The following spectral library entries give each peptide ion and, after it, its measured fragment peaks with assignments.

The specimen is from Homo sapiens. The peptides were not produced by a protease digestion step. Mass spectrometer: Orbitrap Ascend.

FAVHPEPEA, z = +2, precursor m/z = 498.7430
110.071 21 immonium H
118.123 8
120.081 66 immonium F
129.102 6
136.076 9
143.082 5
171.077 6
173.129 10
182.082 6
184.073 9
187.108 5
191.118 31 a_2
199.108 13 PE-CO internal
201.087 15 y_2-H2O
216.099 6
219.113 19 b_2
227.103 42 PE internal
231.099 5
235.119 14 HP internal
237.136 5 VH internal
242.078 6
298.139 20 y_3-H2O
308.173 8 AVH internal
311.149 5
314.172 12
316.151 32 y_3
319.140 30
324.156 17 PEP internal
327.087 7
341.172 16 b_6²⁺
375.199 16
380.148 27
427.245 16 a_4
440.222 11
444.175 7
453.200 8 PEPE internal
454.219 5 b_8²⁺
455.240 43 b_4
463.231 10 VHPE internal
468.208 5
474.211 7
476.235 5
480.261 7
481.158 6
524.239 5 y_5-H2O
534.268 8
542.245 8 y_5
546.304 6
548.320 6
560.284 8
631.320 7
634.319 14
663.335 5
679.309 8 y_6
681.338 100 b_6
684.347 16
689.325 8
737.331 15
760.369 7
778.381 68 b_7
779.375 8
791.219 6
852.359 12
907.433 83 b_8
Conf.: 0.99